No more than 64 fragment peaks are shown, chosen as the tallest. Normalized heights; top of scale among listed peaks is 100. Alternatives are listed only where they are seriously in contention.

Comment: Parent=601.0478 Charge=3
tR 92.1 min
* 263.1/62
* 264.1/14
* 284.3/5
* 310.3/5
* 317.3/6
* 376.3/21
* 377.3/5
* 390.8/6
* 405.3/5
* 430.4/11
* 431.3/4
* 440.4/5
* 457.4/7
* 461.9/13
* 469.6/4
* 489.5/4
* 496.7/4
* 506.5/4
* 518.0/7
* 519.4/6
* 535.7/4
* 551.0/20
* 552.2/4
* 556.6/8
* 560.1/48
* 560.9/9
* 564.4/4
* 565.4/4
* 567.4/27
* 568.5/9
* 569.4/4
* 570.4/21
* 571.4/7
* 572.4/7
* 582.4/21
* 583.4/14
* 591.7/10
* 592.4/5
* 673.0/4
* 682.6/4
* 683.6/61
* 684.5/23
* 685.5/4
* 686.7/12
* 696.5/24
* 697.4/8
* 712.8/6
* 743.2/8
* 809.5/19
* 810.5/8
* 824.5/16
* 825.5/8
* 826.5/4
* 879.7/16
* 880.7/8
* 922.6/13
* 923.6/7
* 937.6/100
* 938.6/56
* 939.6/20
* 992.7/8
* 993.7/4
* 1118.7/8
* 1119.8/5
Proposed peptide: (tmt)-QVLIPVLIEHLAAR [99%]
PTMs: a TMT 6/10/11-plex tag on the N-terminus
Chemical formula: C81[13C]4H146N21[15N]O20
Theoretical neutral mass: 1800.1188 Da
Mass error: +1.5 ppm
Protein's organism: Synechococcus elongatus
Stretches of unproven order: Q1-V2, P5-V6, A12-R14
Fragment annotation:
y(5)^2+	284.3
y(3)	317.3
y(7)^2+	405.3
y(4)	430.4
y(4) isotope	431.3
b(2)	457.4
y(8)^2+	461.9
y(10)-H2O^2+	551.0
y(10)^2+	560.1
y(5)	567.4
y(5) isotope	568.5
b(3)	570.4
b(3) isotope	571.4
y(12)^2+	673.0
b(4)	683.6
b(4) isotope	684.5
b(10)^2+	686.7
y(6)	696.5
y(6) isotope	697.4
b(11)^2+	743.2
y(7)	809.5
y(7) isotope	810.5
b(6)	879.7
b(6) isotope	880.7
y(8)	922.6
y(8) isotope	923.6
b(7)	992.7
b(7) isotope	993.7
y(10)	1118.7
y(10) isotope	1119.8

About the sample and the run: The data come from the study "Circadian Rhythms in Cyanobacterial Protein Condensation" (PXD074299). Sample origin: Synechococcus elongatus PCC 7942 = FACHB-805. The sample: strain: PCC 7942; time: dusk; extract: insoluble pellet fraction. The digestion used trypsin. Setup: Orbitrap Fusion Lumos, CID. Fragment masses are of low resolution, good to about 0.5 m/z.